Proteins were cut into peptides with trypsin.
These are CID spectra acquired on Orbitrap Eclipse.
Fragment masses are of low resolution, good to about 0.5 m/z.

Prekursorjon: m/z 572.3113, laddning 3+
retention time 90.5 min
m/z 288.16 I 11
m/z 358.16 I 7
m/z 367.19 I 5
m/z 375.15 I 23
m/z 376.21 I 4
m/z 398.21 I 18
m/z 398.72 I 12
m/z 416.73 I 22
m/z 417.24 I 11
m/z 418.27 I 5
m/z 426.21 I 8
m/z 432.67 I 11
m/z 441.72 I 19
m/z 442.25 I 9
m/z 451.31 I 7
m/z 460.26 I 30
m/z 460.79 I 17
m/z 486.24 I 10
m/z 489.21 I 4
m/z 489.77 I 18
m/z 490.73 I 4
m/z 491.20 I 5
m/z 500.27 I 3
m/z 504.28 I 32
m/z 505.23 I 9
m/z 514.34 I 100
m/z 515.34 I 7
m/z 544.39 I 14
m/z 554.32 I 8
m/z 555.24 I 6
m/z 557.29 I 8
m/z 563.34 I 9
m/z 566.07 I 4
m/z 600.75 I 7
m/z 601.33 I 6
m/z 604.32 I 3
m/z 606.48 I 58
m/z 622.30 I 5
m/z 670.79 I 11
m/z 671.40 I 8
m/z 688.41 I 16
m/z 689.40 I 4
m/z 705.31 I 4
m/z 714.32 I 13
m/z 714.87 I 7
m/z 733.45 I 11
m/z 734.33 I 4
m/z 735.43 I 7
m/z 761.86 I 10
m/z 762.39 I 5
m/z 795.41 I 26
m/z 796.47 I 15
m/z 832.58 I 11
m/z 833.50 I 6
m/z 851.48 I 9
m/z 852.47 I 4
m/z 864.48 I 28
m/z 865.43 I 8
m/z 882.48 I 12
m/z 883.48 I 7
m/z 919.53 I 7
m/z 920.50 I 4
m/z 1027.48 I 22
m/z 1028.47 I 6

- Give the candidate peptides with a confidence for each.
  [+304.2071]-TESLEYLAESLR [99%]

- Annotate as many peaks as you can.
  288.16 = y2; 358.16 = y3-NH3; 375.15 = y3; 376.21 = y3 iso1; 417.24 = y7-H2O^2+; 426.21 = y7^2+; 486.24 = y4-H2O; 504.28 = y4; 505.23 = y4 iso1; 514.34 = b6^2+; 557.29 = y5-H2O; 604.32 = b3-H2O; 606.48 = b8^2+; 622.30 = b3; 670.79 = b9^2+; 688.41 = y6; 689.40 = y6 iso1; 705.31 = b10-H2O^2+; 714.32 = b10^2+; 735.43 = b4; 761.86 = b11-H2O^2+; 851.48 = y7; 852.47 = y7 iso1; 864.48 = b5; 865.43 = b5 iso1; 1027.48 = b6; 1028.47 = b6 iso1

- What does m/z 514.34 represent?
  m/z 514.34 is b6^2+: the first 6 residues (TESLEY), charge 2+.

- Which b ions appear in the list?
  b3, b4, b5, b6, b8, b9 and b10.